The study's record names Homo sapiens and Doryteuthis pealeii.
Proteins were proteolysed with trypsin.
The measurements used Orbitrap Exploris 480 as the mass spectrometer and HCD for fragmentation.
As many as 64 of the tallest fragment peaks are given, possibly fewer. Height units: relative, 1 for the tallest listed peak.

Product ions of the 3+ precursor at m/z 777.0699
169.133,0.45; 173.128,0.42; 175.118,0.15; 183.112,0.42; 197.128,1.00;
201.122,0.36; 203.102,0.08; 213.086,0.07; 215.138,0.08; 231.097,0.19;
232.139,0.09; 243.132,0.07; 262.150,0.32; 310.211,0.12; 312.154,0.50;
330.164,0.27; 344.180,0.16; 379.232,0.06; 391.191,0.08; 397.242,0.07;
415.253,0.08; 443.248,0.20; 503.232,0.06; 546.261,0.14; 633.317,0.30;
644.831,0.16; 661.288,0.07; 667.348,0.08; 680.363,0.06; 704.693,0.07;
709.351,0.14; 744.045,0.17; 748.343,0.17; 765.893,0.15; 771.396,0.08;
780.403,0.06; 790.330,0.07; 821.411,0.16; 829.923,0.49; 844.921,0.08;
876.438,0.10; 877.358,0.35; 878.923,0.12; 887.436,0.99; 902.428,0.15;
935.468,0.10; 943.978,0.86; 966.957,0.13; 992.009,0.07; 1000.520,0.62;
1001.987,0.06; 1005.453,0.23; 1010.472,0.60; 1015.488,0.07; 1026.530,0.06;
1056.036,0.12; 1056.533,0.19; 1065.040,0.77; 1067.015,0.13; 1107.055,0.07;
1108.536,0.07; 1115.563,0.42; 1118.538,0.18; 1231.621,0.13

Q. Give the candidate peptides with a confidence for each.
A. VTELIDQLERQQKDLEESR
Conf.: 99%
Alternative assignments: none found

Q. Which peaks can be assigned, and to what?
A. {"a2": 173.128, "y1": 175.118, "b2-H2O": 183.112, "b2": 201.122, "internal TE-CO": 203.102, "internal TE-H2O": 213.086, "internal EL-CO": 215.138, "internal TE": 231.097, "internal EL": 243.132, "y2": 262.150, "b3-H2O": 312.154, "b3": 330.164, "internal TEL": 344.180, "y3": 391.191, "a4": 415.253, "b4": 443.248, "y5": 633.317, "y10^2": 644.831, "y16^3": 667.348, "y11^2": 709.351, "y18^3": 744.045, "y6": 748.343, "y12^2": 765.893, "precursor-NH3^3": 771.396, "y13-NH3^2": 821.411, "y13^2": 829.923, "y7": 876.438, "y14-NH3^2": 878.923, "y14^2": 887.436, "y15-NH3^2": 935.468, "y15^2": 943.978, "y16-NH3^2": 992.009, "y16^2": 1000.520, "y17-H2O^2": 1056.036, "y17-NH3^2": 1056.533, "y17^2": 1065.040, "y18-NH3^2": 1107.055, "y18^2": 1115.563}